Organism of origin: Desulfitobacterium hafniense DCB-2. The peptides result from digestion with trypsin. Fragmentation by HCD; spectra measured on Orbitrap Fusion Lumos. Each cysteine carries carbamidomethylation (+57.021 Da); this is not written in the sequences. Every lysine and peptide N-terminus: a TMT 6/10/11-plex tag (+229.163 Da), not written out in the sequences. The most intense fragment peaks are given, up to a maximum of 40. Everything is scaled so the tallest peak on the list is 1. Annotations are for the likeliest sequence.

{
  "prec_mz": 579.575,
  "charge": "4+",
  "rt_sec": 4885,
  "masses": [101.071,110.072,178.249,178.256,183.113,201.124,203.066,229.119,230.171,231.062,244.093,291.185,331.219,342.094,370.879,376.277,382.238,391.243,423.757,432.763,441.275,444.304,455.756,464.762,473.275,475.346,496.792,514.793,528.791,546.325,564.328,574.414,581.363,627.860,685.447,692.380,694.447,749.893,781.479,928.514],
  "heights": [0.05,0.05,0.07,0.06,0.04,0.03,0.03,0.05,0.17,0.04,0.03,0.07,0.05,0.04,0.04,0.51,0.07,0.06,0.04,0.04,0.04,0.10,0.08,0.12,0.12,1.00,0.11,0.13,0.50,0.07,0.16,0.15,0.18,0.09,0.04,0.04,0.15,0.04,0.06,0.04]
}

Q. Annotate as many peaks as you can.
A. 376.277: y(1) +K; 475.346: y(2) +V; 574.414: y(3) +V; 331.219: b(1) +T; 444.304: b(2) +I; 581.363: b(3) +H; 291.185: b(3)^2; 694.447: b(4) +I; 781.479: b(5) +S; 391.243: b(5)^2; 928.514: b(6) +M[Oxidation]; 464.762: b(6)^2; 528.791: b(7)^2 +Q; 627.860: b(9)^2 +VV; 692.380: b(10)^2 +E; 749.893: b(11)^2 +D; 685.447: y(4)-NH3; 382.238: b(5)-H2O^2; 455.756: b(6)-H2O^2; 183.113: int(IS-H2O); 201.124: int(IS); 203.066: int(DD-CO); 229.119: int(VE); 231.062: int(DD); 244.093: int(DQ); 101.071: Q immonium; 110.072: H immonium; 230.171: intact tag

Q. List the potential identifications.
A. TIHISM[Oxidation]QVVEDDQVVK (confidence 99%)